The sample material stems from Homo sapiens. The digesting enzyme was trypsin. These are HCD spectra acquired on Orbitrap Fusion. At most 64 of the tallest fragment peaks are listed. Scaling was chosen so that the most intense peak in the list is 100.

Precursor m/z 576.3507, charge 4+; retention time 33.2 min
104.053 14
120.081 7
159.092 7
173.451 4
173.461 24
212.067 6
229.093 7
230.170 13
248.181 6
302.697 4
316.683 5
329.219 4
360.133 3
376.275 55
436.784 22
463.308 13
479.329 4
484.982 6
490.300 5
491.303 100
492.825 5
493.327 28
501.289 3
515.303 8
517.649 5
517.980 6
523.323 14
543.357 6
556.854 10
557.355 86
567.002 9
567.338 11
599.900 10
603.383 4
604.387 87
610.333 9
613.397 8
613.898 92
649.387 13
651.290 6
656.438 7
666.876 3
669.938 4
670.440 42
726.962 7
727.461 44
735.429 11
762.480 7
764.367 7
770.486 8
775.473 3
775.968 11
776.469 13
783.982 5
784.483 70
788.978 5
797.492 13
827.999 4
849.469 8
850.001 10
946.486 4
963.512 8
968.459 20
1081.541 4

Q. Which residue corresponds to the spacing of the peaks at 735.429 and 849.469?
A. A difference of 114.040 is observed; it matches asparagine (N), residue mass 114.043.

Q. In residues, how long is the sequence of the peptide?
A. Number of residues: 14.

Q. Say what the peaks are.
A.
376.275  y1
491.303  y2
604.387  y3
302.697  y3²⁺
735.429  y4
849.469  y5
963.512  y6
515.303  b3
436.784  b4²⁺
493.327  b5²⁺
557.355  b6²⁺
613.898  b7²⁺
670.440  b8²⁺
727.461  b9²⁺
784.483  b10²⁺
850.001  b11²⁺
946.486  y6-NH3
775.473  b10-H2O²⁺
775.968  b10-NH3²⁺
229.093  int(NN)
360.133  int(NNM)
104.053  imm. M
230.170  cleaved tag
776.469  b10-NH3²⁺ 13C

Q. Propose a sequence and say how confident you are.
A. (+229.16)-VADK(+229.16)IQLINNMLDK(+229.16) (confident, 99%)

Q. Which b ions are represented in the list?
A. b3, b4, b5, b6, b7, b8, b9, b10 and b11.